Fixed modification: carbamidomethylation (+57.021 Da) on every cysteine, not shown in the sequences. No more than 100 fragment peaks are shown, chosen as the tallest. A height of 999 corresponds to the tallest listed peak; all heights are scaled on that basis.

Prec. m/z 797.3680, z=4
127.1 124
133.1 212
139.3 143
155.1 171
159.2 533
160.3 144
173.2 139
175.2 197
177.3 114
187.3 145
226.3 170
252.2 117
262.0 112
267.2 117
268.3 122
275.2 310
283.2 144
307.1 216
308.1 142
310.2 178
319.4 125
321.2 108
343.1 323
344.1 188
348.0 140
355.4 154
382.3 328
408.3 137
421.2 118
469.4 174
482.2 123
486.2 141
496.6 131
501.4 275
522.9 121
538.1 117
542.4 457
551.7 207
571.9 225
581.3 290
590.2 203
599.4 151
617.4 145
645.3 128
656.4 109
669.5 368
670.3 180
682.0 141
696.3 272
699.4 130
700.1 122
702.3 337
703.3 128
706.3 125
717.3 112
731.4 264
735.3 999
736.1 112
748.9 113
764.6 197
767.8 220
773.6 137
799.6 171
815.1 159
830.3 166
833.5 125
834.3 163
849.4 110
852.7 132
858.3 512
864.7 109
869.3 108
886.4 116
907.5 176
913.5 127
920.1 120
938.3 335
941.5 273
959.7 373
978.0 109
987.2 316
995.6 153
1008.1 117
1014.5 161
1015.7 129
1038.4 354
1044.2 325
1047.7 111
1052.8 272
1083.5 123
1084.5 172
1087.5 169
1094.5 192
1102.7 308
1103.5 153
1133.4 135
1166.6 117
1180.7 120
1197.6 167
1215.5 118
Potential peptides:
- GPLNSESSNQSLCS[+79.9663]VGSLSDKEVETPEKK, possible, 50%
- GPLNSESSNQSLCSVGS[+79.9663]LSDKEVETPEKK, possible, 40%
Protein: Serine/threonine-protein kinase tousled-like 2 (TLK2, Q86UE8); Precursor neutral mass: 3185.443 Da
Labelled peaks for the first candidate:
155.1 b2
268.3 b3
275.2 y2
382.3 b4
501.4 y4
702.3 y12^2+
731.4 y6
849.4 b16^2+
886.4 b9
938.3 y17-H3PO4^2+
959.7 y8
987.2 y17^2+
1014.5 b10
1015.7 b10 13C
1083.5 b11-H2O
1084.5 b11-NH3
1197.6 b12-NH3

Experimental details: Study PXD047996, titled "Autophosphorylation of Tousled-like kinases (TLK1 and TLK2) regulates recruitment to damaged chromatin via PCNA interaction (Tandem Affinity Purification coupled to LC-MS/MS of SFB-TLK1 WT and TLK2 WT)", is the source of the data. Sample organism: Homo sapiens. Source instrument: Orbitrap Fusion. Fragment m/z values are accurate only to about 0.5.